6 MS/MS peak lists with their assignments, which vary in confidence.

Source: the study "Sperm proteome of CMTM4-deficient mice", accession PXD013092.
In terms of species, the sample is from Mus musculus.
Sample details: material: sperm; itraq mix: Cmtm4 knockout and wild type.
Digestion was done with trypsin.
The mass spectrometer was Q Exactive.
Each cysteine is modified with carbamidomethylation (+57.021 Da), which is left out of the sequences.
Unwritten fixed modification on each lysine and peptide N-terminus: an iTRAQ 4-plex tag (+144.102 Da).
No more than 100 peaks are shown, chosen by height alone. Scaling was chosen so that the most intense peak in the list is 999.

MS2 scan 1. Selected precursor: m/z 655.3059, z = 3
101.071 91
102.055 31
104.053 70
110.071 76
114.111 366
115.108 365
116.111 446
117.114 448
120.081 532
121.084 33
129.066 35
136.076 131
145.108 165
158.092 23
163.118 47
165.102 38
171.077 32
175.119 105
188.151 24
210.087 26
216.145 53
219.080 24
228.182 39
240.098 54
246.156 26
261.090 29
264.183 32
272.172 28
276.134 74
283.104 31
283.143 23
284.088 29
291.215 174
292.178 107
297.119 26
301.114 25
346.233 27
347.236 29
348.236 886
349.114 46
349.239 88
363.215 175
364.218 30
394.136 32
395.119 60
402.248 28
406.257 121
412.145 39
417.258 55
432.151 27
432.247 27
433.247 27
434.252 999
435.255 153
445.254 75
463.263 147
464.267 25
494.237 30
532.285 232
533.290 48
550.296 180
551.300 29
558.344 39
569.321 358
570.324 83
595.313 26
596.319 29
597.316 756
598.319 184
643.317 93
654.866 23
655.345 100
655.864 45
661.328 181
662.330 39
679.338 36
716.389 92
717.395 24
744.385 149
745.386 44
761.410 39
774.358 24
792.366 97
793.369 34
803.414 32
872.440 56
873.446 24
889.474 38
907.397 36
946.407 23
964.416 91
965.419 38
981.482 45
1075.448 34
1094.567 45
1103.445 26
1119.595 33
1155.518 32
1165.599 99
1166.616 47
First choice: FAAYFQQGDMESN[Ammonia-loss]GK (likely)
Observed mass: 1962.896 Da
What each peak is:
101.071 Imm-Q
102.055 Imm-E
104.053 Imm-M
114.111 tag reporter
115.108 tag reporter
116.111 tag reporter
117.114 tag reporter
120.081 Imm-F
121.084 Imm-F 13C
136.076 Imm-Y
145.108 cleaved tag
261.090 ME internal
264.183 a1
276.134 FQ internal
291.215 y1
292.178 b1
301.114 QGD internal
348.236 y2
349.239 y2 13C
363.215 b2
364.218 b2 13C
406.257 a3
434.252 b3
435.255 b3 13C
445.254 y3
532.285 y4
533.290 y4 13C
569.321 a4
570.324 a4 13C
597.316 b4
598.319 b4 13C
643.317 y5-H2O
661.328 y5
662.330 y5 13C
716.389 a5
717.395 a5 13C
744.385 b5
745.386 b5 13C
774.358 y6-H2O
792.366 y6
793.369 y6 13C
872.440 b6
873.446 b6 13C
907.397 y7
946.407 y8-H2O
964.416 y8
965.419 y8 13C
1075.448 y9-NH3
1155.518 b9-NH3

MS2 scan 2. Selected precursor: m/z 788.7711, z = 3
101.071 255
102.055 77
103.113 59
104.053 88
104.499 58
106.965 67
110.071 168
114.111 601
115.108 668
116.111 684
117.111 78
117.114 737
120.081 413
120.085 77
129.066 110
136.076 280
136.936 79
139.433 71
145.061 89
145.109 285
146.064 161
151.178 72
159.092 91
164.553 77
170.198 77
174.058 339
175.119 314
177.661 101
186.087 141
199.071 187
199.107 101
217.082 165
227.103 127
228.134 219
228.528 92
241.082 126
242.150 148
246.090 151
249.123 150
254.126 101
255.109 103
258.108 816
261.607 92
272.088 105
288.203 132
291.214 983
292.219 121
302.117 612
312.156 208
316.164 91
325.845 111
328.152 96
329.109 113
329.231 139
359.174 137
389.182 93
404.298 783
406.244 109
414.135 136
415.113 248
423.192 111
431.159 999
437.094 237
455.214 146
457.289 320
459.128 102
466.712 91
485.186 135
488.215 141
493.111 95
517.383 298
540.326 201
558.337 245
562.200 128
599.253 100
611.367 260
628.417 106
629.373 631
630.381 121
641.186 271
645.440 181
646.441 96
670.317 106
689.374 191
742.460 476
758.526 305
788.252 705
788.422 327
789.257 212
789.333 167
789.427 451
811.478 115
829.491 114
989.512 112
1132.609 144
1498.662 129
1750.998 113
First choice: ALQTALSESGDSSDVLQILK via the M+1 peak (near certain)
Mods: only the fixed ones; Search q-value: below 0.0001; Observed mass: 2363.291 Da (M+1 peak)
What each peak is:
101.071 Imm-Q
102.055 Imm-E
114.111 tag reporter
115.108 tag reporter
116.111 tag reporter
117.111 tag reporter
117.114 tag reporter
145.109 cleaved tag
291.214 y1
292.219 y1 13C
329.231 b2
404.298 y2
457.289 b3
517.383 y3
540.326 b4-H2O
558.337 b4
611.367 b5-H2O
628.417 y4-NH3
629.373 b5
630.381 b5 13C
645.440 y4
646.441 y4 13C
742.460 b6
758.526 y5
811.478 b7-H2O
829.491 b7

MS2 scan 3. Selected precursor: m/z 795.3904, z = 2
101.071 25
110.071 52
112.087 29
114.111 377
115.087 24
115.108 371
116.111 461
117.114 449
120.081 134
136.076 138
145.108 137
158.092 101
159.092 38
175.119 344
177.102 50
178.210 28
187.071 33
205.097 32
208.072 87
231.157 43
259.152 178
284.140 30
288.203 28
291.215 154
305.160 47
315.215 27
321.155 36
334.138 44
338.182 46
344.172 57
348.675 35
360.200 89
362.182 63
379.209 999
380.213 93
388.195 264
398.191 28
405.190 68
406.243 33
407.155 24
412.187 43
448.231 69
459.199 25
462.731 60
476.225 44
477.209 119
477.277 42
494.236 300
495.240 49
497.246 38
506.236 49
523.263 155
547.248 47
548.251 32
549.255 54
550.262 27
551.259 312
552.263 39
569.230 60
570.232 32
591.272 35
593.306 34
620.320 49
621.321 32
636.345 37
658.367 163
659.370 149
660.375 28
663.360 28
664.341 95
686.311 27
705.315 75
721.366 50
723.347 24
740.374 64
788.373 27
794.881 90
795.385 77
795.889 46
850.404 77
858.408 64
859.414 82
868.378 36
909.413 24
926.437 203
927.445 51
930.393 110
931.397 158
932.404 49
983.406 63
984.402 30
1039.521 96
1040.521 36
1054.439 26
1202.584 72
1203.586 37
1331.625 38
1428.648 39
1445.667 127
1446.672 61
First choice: NEYIGEFVN[Deamidated]GFR (near certain)
Mods: deamidation on N9; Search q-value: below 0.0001; Observed mass: 1588.766 Da
What each peak is:
112.087 Imm-R-NH3
114.111 tag reporter
115.108 tag reporter
116.111 tag reporter
117.114 tag reporter
120.081 Imm-F
136.076 Imm-Y
145.108 cleaved tag
158.092 y1-NH3
175.119 y1
177.102 GF-CO internal
187.071 GE internal
205.097 GF internal
231.157 a1
259.152 b1
305.160 y2-NH3
334.138 GEF internal
360.200 a2
362.182 y3-NH3
379.209 y3
380.213 y3 13C
388.195 b2
476.225 y4-H2O
477.209 y4-NH3
494.236 y4
495.240 y4 13C
523.263 a3
551.259 b3
552.263 b3 13C
593.306 y5
636.345 a4
664.341 b4
721.366 b5
723.347 y6-NH3
740.374 y6
795.385 precursor++
795.889 precursor++ 13C
850.404 b6
909.413 y8-NH3
926.437 y8
927.445 y8 13C
1039.521 y9
1040.521 y9 13C
1202.584 y10
1203.586 y10 13C
1331.625 y11

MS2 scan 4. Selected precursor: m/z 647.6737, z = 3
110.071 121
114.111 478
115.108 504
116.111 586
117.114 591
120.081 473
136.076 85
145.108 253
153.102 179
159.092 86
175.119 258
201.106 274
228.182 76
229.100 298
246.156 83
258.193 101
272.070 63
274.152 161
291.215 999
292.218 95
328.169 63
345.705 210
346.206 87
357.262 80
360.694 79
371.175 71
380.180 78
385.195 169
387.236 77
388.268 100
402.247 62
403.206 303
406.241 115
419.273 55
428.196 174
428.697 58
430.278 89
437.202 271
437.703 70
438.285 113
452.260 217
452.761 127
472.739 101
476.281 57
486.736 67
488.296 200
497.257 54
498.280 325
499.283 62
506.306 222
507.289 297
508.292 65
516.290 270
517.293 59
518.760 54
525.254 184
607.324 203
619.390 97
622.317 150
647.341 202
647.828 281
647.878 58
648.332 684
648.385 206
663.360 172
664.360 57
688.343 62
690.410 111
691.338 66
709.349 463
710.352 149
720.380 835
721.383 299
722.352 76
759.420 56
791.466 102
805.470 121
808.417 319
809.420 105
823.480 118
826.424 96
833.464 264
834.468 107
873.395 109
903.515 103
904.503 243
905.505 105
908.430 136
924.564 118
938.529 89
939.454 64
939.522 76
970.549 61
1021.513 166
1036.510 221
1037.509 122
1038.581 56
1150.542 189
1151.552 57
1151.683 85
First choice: GNSIFGLAPMVSDTDK via the M+1 peak (near certain)
Mods: only the fixed ones; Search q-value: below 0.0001; Observed mass: 1939.999 Da (M+1 peak)
What each peak is:
114.111 tag reporter
115.108 tag reporter
116.111 tag reporter
117.114 tag reporter
120.081 Imm-F
145.108 cleaved tag
201.106 PM-CO internal
229.100 PM internal
291.215 y1
292.218 y1 13C
328.169 PMV internal
385.195 b3-H2O
403.206 b3
406.241 y2
488.296 a4
498.280 b4-H2O
499.283 b4-H2O 13C
507.289 y3
508.292 y3 13C
516.290 b4
517.293 b4 13C
518.760 y8++
622.317 y4
647.341 precursor+++
663.360 b5
664.360 b5 13C
691.338 y5-H2O
709.349 y5
710.352 y5 13C
720.380 b6
721.383 b6 13C
805.470 a7
808.417 y6
809.420 y6 13C
833.464 b7
834.468 b7 13C
904.503 b8
905.505 b8 13C
939.454 y7
1036.510 y8
1037.509 y8 13C

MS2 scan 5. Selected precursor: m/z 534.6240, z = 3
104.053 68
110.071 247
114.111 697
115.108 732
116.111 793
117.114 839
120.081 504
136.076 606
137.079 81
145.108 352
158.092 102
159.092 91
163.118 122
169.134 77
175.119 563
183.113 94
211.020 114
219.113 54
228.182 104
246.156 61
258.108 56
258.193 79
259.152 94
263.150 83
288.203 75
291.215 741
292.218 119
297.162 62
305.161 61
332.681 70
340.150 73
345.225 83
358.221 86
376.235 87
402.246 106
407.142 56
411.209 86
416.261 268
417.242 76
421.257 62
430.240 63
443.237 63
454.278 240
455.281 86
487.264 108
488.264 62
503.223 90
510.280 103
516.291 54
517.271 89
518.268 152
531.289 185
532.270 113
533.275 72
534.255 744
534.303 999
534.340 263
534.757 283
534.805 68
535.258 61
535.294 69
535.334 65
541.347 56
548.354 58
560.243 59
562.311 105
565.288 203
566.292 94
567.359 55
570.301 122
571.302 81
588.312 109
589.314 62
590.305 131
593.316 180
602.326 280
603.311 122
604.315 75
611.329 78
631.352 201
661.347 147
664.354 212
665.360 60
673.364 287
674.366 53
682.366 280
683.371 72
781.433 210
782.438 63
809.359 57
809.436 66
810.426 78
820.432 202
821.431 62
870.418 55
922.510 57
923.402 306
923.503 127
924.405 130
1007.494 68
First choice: HEVTAVFAADAVAR via the M+1 peak (near certain)
Mods: only the fixed ones; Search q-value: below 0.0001; Observed mass: 1600.850 Da (M+1 peak)
What each peak is:
110.071 Imm-H
114.111 tag reporter
115.108 tag reporter
116.111 tag reporter
117.114 tag reporter
120.081 Imm-F
145.108 cleaved tag
158.092 y1-NH3
175.119 y1
246.156 y2
258.108 AAD internal
297.162 b4-H2O++
332.681 b5-H2O++
345.225 y3
411.209 b2
416.261 y4
487.264 y10-NH3++
510.280 b3
531.289 y5
602.326 y6
611.329 b4
664.354 b5-H2O
665.360 b5-H2O 13C
673.364 y7
674.366 y7 13C
682.366 b5
683.371 b5 13C
781.433 b6
782.438 b6 13C
820.432 y8
821.431 y8 13C

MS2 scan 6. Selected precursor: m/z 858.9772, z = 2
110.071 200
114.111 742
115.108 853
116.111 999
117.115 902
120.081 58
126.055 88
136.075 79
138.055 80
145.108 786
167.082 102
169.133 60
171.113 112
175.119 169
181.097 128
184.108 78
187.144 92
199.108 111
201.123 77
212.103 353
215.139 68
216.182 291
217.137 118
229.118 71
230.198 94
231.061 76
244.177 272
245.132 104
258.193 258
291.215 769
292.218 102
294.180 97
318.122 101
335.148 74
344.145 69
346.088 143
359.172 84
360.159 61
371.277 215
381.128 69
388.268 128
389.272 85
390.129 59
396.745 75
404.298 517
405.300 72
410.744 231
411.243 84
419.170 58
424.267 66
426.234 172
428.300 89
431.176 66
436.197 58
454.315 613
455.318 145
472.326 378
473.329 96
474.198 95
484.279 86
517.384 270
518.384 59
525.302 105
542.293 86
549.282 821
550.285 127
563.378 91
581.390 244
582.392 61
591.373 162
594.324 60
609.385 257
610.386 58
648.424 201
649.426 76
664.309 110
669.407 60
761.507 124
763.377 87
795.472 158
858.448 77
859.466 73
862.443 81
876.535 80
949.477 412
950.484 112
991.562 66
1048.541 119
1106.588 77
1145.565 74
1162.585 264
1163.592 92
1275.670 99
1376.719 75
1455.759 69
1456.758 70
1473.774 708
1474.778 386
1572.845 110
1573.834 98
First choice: VPTLNVSVVDLTCR (likely)
Observed mass: 1715.940 Da
What each peak is:
114.111 tag reporter
115.108 tag reporter
116.111 tag reporter
117.115 tag reporter
145.108 cleaved tag
175.119 y1
216.182 a1
244.177 b1
318.122 y2-NH3
335.148 y2
419.170 y3-NH3
424.267 b3-H2O
426.234 PTLN internal
436.197 y3
525.302 PTLNV internal
549.282 y4
550.285 y4 13C
664.309 y5
669.407 b5
763.377 y6
862.443 y7
949.477 y8
950.484 y8 13C
1048.541 y9
1145.565 y10-NH3
1162.585 y10
1163.592 y10 13C
1275.670 y11
1376.719 y12
1455.759 y13-H2O
1456.758 y13-NH3
1473.774 y13
1474.778 y13 13C